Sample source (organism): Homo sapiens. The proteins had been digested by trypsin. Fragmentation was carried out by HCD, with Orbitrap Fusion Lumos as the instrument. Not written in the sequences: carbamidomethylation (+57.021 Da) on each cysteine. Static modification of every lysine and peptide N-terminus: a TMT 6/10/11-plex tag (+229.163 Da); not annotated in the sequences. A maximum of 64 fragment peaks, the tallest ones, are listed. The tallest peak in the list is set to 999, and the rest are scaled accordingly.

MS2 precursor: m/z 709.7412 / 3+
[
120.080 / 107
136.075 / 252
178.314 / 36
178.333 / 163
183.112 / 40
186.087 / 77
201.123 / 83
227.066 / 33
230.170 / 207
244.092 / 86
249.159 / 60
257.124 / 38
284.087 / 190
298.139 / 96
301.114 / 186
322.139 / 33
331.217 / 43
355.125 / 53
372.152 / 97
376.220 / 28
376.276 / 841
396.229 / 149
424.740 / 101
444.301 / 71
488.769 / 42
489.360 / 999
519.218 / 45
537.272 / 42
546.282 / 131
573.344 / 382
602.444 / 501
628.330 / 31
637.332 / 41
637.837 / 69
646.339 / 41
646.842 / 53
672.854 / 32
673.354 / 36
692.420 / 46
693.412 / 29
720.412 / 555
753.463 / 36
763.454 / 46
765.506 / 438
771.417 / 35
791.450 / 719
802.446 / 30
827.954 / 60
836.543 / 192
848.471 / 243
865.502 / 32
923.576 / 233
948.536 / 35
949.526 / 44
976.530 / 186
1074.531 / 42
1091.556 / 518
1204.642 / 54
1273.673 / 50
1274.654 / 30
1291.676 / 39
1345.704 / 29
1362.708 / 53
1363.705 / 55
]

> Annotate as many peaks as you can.
m/z 376.28: y1
m/z 489.36: y2
m/z 602.44: y3
m/z 765.51: y4
m/z 836.54: y5
m/z 923.58: y6
m/z 331.22: b1
m/z 444.30: b2
m/z 573.34: b3
m/z 720.41: b4
m/z 791.45: b5
m/z 848.47: b6
m/z 976.53: b7
m/z 1091.56: b8
m/z 1204.64: b9
m/z 1291.68: b10
m/z 1362.71: b11
m/z 1074.53: b8-17
m/z 1273.67: b10-18
m/z 1274.65: b10-17
m/z 692.42: a4
m/z 763.45: a5
m/z 948.54: a7
m/z 183.11: int(LS-18)
m/z 186.09: int(GQ)
m/z 201.12: int(LS)
m/z 244.09: int(QD)
m/z 257.12: int(AGQ)
m/z 301.11: int(GQD)
m/z 322.14: int(SAY)
m/z 372.15: int(AGQD)
m/z 120.08: imm(F)
m/z 136.08: imm(Y)
m/z 230.17: whole tag
m/z 1363.71: b11 isotope

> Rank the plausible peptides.
1. TLEFAGQDLSAYLLK 99%

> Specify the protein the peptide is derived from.
Actin-like protein 8 (ACTL8, Q9H568), residues 172 to 186.

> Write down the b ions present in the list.
b1, b2, b3, b4, b5, b6, b7, b8, b9, b10 and b11.

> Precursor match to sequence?
Against the calculated m/z of 709.7416, the error is -0.5 ppm.

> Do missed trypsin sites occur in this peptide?
None.